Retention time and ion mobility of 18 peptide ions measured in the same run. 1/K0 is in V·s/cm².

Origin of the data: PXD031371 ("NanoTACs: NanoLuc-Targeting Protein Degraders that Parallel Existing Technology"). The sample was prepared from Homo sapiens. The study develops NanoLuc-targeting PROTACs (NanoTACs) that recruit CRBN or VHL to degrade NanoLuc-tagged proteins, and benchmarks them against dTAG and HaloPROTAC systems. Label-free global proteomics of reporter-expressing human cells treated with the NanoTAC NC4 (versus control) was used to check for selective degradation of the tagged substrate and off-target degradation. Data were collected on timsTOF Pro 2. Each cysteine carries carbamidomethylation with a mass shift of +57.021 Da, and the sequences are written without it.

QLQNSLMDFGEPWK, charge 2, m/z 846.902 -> 1/K0 1.072, RT 96.5 min
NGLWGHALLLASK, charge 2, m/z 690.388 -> 1/K0 1.003, RT 82.8 min
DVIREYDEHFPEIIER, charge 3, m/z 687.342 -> 1/K0 0.864, RT 86.8 min
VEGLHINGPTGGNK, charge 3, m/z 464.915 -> 1/K0 0.737, RT 43.7 min
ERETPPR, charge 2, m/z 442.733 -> 1/K0 0.750, RT 11.1 min
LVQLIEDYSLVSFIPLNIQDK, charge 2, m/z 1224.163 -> 1/K0 1.306, RT 115.2 min
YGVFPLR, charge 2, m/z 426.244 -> 1/K0 0.742, RT 69.3 min
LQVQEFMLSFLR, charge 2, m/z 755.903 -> 1/K0 0.974, RT 111.6 min
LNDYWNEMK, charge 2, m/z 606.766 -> 1/K0 0.885, RT 66.8 min
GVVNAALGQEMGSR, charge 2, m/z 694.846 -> 1/K0 0.929, RT 63.3 min
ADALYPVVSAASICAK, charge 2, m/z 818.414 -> 1/K0 1.042, RT 85.4 min
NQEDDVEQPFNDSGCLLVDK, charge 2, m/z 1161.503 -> 1/K0 1.205, RT 86.5 min
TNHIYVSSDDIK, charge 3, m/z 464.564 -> 1/K0 0.750, RT 44.5 min
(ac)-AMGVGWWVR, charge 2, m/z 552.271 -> 1/K0 0.850, RT 34.4 min
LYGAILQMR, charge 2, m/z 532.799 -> 1/K0 0.854, RT 76.0 min
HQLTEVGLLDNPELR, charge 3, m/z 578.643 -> 1/K0 0.863, RT 78.9 min
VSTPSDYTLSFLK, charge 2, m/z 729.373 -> 1/K0 0.970, RT 91.1 min
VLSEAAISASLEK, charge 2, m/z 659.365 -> 1/K0 0.975, RT 71.7 min